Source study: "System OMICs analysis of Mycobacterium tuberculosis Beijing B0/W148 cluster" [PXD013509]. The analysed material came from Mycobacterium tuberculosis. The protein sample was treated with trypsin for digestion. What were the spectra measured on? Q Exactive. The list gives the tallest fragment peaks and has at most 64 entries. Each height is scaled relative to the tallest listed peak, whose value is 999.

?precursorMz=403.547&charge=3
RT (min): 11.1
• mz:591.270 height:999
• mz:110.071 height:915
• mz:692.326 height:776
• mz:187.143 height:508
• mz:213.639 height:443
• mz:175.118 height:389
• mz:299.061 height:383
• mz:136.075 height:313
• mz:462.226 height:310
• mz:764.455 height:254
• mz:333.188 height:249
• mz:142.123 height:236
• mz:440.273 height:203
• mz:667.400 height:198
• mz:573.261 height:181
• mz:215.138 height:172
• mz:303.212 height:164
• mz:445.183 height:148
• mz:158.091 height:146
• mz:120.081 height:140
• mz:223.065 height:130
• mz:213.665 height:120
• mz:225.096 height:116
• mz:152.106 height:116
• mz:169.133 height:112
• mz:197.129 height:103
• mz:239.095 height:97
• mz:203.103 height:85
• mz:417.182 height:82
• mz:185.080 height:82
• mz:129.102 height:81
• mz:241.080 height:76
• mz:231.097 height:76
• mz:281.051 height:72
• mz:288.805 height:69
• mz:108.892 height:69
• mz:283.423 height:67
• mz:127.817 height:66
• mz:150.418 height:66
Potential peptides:
* HSGYPGGLHKR, probability 0.99
Formula: C53H81N19O14
Intensity explained: 32%
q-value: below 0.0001
Neutral mass: 1207.619 Da
Stretches of unproven order: H1-S2, G3-Y4, G6-L8
Annotated peaks: 110.071 -> Imm-H | 136.075 -> Imm-Y | 158.091 -> y1-NH3 | 175.118 -> y1 | 225.096 -> b2 | 303.212 -> y2 | 440.273 -> y3 | 445.183 -> b4 | 667.400 -> y6 | 764.455 -> y7